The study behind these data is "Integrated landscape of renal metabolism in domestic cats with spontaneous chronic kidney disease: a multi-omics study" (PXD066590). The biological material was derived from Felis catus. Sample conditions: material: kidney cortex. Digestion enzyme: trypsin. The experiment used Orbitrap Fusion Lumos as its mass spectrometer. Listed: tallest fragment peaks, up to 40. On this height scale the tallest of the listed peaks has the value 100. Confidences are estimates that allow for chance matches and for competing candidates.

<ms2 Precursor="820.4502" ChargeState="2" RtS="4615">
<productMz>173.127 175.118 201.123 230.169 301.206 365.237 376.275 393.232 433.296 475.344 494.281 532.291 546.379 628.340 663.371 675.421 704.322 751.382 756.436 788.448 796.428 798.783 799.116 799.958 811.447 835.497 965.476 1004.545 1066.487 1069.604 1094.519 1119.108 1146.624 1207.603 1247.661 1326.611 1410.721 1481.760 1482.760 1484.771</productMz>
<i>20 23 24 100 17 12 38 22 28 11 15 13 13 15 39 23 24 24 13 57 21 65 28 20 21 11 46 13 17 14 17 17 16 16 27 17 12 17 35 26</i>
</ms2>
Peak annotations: 376.28 is y1, 433.30 is y2, 546.38 is y3, 675.42 is y4, 1146.62 is y9, 1247.66 is y10, 393.23 is b1, 494.28 is b2, 751.38 is b5, 965.48 is b7, 1094.52 is b8, 1207.60 is b9, 365.24 is a1, 811.45 is prec-H2O^2+, 230.17 is intact tag
Proposed sequence: [TMT6plex]-YTGAEVDELGK[TMT6plex] - confident, 99%
Modified residues: a TMT 6/10/11-plex tag on the N-terminus and a TMT 6/10/11-plex tag on K11 | Theoretical neutral mass: 1638.8870 Da | Share of listed intensity explained: 42% | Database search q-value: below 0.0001 | Order not shown by the fragments: G3-E5, V6-D7